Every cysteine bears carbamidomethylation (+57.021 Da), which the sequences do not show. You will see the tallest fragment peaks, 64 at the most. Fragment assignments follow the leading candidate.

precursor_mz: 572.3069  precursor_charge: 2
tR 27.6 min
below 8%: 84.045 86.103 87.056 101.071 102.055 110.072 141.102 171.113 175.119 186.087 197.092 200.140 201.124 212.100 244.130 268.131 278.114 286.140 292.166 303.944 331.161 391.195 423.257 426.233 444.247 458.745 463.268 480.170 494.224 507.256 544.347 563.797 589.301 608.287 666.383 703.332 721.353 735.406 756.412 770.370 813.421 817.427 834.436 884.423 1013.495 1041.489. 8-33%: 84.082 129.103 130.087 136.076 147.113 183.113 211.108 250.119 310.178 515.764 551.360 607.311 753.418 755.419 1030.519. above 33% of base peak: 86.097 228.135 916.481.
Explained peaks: 147.113 is y1, 310.178 is y2, 423.257 is y3, 551.360 is y4, 666.383 is y5, 753.418 is y6, 916.481 is y7, 458.745 is y7^2+, 1030.519 is y8, 515.764 is y8^2+, 228.135 is b2, 391.195 is b3, 721.353 is b6, 834.436 is b7, 129.103 is y1-H2O, 130.087 is y1-NH3, 292.166 is y2-H2O, 735.406 is y6-H2O, 1013.495 is y8-NH3, 507.256 is y8-NH3^2+, 211.108 is b2-NH3, 703.332 is b6-H2O, 200.140 is a2, 563.797 is p-NH3^2+, 244.130 is internal DK, 250.119 is internal NY-CO, 278.114 is internal NY, 331.161 is internal SDK, 444.247 is internal SDKL, 480.170 is internal NYSD, 494.224 is internal YSDK, 84.082 is K-NH3 immonium, 86.097 is L/I immonium, 87.056 is N immonium, 136.076 is Y immonium
Best hit: INYSDKLYK, high
PTMs: none; Elemental formula: C53H82N12O16; Calculated mass: 1142.5972 Da; Matched intensity: 76%; Bond coverage: 8 of 8; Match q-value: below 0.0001; Precursor neutral mass: 1142.599 Da

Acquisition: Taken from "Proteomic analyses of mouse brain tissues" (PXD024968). This one is from Mus musculus. Cleavage enzyme: trypsin. The instrument in this experiment was Q Exactive HF; ions were fragmented by HCD.